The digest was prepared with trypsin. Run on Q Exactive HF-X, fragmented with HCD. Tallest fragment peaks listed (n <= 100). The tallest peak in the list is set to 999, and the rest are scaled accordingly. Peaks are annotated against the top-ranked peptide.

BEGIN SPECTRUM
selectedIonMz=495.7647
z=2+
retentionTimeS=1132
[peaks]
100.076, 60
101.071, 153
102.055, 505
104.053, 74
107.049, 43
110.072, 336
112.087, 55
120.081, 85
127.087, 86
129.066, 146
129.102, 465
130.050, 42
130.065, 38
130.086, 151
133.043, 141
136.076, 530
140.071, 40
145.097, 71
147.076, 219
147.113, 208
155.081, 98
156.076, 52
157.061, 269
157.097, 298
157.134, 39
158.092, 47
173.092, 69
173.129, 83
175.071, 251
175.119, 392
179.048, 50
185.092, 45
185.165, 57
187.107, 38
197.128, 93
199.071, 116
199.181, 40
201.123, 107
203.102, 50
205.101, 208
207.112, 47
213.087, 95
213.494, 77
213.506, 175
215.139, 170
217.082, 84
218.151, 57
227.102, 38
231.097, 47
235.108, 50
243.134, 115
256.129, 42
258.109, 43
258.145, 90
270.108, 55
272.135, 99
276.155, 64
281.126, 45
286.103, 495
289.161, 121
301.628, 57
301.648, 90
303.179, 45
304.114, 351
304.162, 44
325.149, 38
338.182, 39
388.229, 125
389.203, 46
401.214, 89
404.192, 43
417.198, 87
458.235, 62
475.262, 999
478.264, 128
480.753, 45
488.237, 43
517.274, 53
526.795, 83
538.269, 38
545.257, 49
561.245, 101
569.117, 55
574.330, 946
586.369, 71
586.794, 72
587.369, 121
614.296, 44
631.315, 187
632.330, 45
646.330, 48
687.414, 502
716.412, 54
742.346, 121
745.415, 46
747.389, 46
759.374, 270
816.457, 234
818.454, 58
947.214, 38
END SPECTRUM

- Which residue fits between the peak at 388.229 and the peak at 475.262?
  They sit 87.033 apart, and that matches serine (S) (residue mass 87.032).

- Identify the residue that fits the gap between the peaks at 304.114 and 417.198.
  The interval measures 113.084 and matches leucine or isoleucine (L/I), residue mass 113.084.

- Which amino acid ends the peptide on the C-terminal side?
  Arginine, written R.

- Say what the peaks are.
  - y1, 175.119
- y2, 289.161
- y3, 388.229
- y4, 475.262
- y5, 574.330
- y6, 687.414
- y7, 816.457
- b2, 175.071
- b3, 304.114
- b4, 417.198
- y1-NH3, 158.092
- y2-NH3, 272.135
- y4-NH3, 458.235
- b2-H2O, 157.061
- b3-H2O, 286.103
- a2, 147.076
- a4, 389.203
- imm. E, 102.055
- imm. R-NH3, 112.087

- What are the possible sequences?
  SSELVSVNR (99%)

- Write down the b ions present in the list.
  b2, b3 and b4.

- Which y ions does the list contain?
  y1, y2, y3, y4, y5, y6 and y7.

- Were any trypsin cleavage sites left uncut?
  It has none.